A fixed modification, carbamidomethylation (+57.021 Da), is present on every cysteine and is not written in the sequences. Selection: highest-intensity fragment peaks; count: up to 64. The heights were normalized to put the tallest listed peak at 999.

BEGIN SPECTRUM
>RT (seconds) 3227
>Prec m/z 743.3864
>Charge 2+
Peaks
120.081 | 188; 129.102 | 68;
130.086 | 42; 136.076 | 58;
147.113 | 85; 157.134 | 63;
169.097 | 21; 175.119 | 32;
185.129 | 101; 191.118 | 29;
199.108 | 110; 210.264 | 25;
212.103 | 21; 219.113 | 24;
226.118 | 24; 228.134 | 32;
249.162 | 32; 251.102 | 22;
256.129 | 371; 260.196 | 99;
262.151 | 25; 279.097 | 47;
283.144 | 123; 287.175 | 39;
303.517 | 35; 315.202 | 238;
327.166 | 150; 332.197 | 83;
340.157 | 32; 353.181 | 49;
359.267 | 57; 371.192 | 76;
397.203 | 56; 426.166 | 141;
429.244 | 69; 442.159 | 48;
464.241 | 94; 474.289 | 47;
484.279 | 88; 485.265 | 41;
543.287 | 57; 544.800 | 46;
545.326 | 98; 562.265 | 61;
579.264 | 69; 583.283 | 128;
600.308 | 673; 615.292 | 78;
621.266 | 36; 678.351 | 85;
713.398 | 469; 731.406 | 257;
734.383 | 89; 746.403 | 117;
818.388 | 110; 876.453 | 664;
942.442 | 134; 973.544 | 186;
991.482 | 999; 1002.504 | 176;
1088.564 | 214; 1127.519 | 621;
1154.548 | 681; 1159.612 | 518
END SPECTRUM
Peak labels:
mz,ion
147.113,y1
260.196,y2
359.267,y3
474.289,y4
545.326,y5
731.406,y6
973.544,y8
1088.564,y9
544.800,y9^2
1159.612,y10
199.108,b2
256.129,b3
327.166,b4
1127.519,b11
129.102,y1-18
130.086,y1-17
713.398,y6-18
228.134,a3
734.383,prec-18^2
Ranked matches:
1. [+27.9949]-VAGAADNKWADVLK [90%]
Modifications: formylation on the N-terminus | Elemental formula: C66H104N18O21 | Precursor error: -2.8 ppm | Intensity explained: 37% | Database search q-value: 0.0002 | Source protein: CBS domain-containing protein (CHLRE_12g528000v5, A8J5B8) | Organism: Chlamydomonas reinhardtii | Measured neutral mass: 1484.758 Da

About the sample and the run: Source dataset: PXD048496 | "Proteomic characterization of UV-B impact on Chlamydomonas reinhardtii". The sample comes from Chlamydomonas reinhardtii. Sample details: material: cells, membrane-enriched pellet; treatment: control (UV-B blocked); time: 16 h; medium: High Salt Medium. The peptides result from digestion with trypsin. Instrument = Q Exactive HF.